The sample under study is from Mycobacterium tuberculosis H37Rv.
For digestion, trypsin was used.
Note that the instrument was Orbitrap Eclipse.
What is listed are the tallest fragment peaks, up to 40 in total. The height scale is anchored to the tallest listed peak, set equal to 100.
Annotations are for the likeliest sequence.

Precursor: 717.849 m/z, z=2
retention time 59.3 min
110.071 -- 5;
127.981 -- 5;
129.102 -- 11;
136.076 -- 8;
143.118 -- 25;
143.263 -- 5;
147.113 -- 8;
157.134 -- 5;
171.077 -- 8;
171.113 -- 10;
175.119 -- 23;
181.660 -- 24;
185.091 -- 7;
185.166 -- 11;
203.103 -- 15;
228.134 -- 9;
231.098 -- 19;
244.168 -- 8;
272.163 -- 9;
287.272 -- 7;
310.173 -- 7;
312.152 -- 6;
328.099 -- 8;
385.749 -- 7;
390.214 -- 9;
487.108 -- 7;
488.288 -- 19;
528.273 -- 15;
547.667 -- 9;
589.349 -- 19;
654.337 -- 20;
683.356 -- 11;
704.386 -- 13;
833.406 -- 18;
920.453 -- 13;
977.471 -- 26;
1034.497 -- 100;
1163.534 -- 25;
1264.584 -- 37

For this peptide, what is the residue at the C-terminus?
Arginine, symbol R.

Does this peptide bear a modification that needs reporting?
No, none.

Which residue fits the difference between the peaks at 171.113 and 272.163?
Delta = 101.050; match: threonine (T) (residue mass 101.048).

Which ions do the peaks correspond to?
175.119 → y1 +R
589.349 → y5
704.386 → y6 +D
833.406 → y7 +E
920.453 → y8 +S
977.471 → y9 +G
1034.497 → y10 +G
1163.534 → y11 +E
1264.584 → y12 +T
171.113 → b2 +AV
272.163 → b3 +T
143.118 → a2
244.168 → a3
203.103 → int(TE-CO)
231.098 → int(TE)

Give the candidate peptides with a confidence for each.
1. AVTEGGSEDAMLVR (0.99)

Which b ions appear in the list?
b2 and b3.

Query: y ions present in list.
y1, y5, y6, y7, y8, y9, y10, y11 and y12.